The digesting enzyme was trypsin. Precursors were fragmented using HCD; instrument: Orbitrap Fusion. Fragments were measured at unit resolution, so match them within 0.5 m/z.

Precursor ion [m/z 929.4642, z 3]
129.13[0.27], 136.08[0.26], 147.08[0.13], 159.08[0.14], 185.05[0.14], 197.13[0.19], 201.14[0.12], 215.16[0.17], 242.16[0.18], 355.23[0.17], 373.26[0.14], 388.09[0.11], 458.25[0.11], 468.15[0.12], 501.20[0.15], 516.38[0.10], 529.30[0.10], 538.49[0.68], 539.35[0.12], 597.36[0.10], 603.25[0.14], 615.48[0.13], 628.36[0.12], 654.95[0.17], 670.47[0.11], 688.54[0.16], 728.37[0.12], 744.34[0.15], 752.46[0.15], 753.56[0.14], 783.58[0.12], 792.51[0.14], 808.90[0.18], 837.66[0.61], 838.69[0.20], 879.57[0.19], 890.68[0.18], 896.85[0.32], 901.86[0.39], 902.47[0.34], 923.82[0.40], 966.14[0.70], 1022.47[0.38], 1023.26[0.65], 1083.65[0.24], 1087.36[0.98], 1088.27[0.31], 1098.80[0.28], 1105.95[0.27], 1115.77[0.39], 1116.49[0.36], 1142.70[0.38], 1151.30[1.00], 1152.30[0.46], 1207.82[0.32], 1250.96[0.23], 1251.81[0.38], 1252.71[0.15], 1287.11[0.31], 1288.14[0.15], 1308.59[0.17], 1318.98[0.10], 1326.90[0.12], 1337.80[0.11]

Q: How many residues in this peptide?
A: 26 residues long.

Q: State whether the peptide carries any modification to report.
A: Modifications to report: none.

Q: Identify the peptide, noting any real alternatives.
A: LTASLQELQEGLQQEMSRPGAAGSER, probability 99%

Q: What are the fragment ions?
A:
197.13	b2-H2O
215.16	b2
355.23	b4-H2O
373.26	b4 or y3-H2O
458.25	a5
501.20	y5-H2O
597.36	b6-NH3
688.54	y13 2+
744.34	y8
752.46	y14 2+
808.90	y15 2+
837.66	y16 2+
901.86	y17 2+
923.82	prec-H2O 3+
966.14	y18 2+
1022.47	y19 2+ or b18 2+
1087.36	y20 2+
1151.30	y21 2+
1207.82	y22 2+
1250.96	y23 2+
1287.11	y24 2+

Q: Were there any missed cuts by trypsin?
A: No, none.

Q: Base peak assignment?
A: The signal at m/z 1151.30 corresponds to y21 2+, namely the last 21 residues (QELQEGLQQEMSRPGAAGSER), charge 2+.

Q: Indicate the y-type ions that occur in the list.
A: y8, y13, y14, y15, y16, y17, y18, y20, y21, y22, y23 and y24.